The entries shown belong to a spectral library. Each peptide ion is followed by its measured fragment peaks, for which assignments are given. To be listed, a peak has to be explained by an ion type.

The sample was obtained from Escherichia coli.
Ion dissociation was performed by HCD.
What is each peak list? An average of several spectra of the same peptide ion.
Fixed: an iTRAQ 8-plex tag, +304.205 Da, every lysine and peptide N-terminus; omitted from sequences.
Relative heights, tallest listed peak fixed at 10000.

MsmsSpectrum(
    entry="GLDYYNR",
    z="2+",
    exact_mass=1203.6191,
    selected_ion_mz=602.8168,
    masses=[136.076,158.092,175.119,272.136,289.162,305.210,362.231,447.320,475.317,590.343,615.289,730.317,753.407],
    heights=[10000,1521,6030,2358,763,1004,2805,858,1130,5293,6982,911,1659],
    assignment=["Y immonium","y1-NH3+","y1+","y2-NH3+","y2+","cleaved tag","b1+","a2+","b2+","b3+","y4+","y5+","b4+"]
)
Confidence: 0.99

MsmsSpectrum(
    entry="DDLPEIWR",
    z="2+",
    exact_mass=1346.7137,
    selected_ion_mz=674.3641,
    masses=[102.055,159.092,175.119,305.210,344.171,420.239,535.264,648.346,700.378,813.459,874.441,928.482],
    heights=[2940,5702,9940,5355,3692,3650,7280,4392,2764,10000,2715,2655],
    assignment=["E immonium","W immonium","y1+","cleaved tag","y2-NH3+","b1+","b2+","b3+","y5+","y6+","b5+","y7+"]
)
Confidence: 0.99